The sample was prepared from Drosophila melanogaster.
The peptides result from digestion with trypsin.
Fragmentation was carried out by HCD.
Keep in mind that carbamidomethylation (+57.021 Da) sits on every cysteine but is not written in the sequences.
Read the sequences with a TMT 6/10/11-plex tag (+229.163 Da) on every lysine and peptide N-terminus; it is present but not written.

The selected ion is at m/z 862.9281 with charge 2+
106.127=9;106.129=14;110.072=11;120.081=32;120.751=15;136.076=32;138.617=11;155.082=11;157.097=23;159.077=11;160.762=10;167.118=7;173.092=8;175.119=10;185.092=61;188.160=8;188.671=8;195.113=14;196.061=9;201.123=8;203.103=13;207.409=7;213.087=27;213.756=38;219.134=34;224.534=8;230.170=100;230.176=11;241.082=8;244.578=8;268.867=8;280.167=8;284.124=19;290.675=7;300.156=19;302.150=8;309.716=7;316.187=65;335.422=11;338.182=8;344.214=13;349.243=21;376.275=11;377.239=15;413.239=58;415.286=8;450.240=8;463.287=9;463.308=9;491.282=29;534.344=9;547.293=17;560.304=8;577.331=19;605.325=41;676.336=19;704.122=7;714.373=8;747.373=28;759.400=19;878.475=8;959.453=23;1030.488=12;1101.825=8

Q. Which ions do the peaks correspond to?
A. 230.170 [intact tag]; 316.187 [y3]; 413.239 [y4]; 605.325 [b3]; 219.134 [y2]; 136.076 [Imm-Y]; 120.081 [Imm-F]; 491.282 [b2]; 349.243 [a1]; 577.331 [a3]; 759.400 [b5]; 377.239 [b1]; 463.287 [a2]; 302.150 [PGF internal]; 201.123 [y2-H2O]

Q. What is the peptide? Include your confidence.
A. FNNPGFQYDPPSL
Conf.: 0.99
Other possibilities: n/a

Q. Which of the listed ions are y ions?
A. y2, y3 and y4.

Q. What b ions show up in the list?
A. b1, b2, b3 and b5.

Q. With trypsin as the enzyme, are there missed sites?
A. No missed sites.